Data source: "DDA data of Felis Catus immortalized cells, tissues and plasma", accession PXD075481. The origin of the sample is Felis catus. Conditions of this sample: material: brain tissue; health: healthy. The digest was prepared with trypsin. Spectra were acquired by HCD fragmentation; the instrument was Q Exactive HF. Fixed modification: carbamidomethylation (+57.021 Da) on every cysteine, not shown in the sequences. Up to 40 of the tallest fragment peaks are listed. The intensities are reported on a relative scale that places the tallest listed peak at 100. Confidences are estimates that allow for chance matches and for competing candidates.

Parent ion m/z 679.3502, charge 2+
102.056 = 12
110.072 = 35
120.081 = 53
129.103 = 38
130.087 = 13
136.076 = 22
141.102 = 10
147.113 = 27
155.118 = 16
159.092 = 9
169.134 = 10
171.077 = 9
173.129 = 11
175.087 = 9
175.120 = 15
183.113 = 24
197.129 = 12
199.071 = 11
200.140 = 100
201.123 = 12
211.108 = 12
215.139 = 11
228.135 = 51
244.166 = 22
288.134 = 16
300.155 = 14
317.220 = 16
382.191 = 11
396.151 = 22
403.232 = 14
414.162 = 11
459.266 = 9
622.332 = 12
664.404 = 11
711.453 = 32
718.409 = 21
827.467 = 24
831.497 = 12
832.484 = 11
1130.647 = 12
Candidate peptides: {"ESNTVYSFLGLK": 0.90}
Modified residues: none
Chemical formula: C62H96N14O20
Theoretical neutral mass: 1356.6925 Da
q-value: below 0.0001
Protein's organism: Felis catus
Neutral mass: 1356.686 Da
Order taken from the database: E1-V5, S7-L9, G10-L11
Annotated peaks: 102.056: a1, 120.081: imm F, 129.103: y1-H2O, 130.087: y1-NH3, 136.076: imm Y, 147.113: y1, 199.071: b2-H2O, 317.220: y3, 414.162: b4-H2O, 664.404: y6, 827.467: y7
Likely co-fragmented peptide: NLGELITTLNAAK/2 at m/z 679.39, with 228.135: b2, 403.232: y4, 718.409: y7, 831.497: y8, 1130.647: y11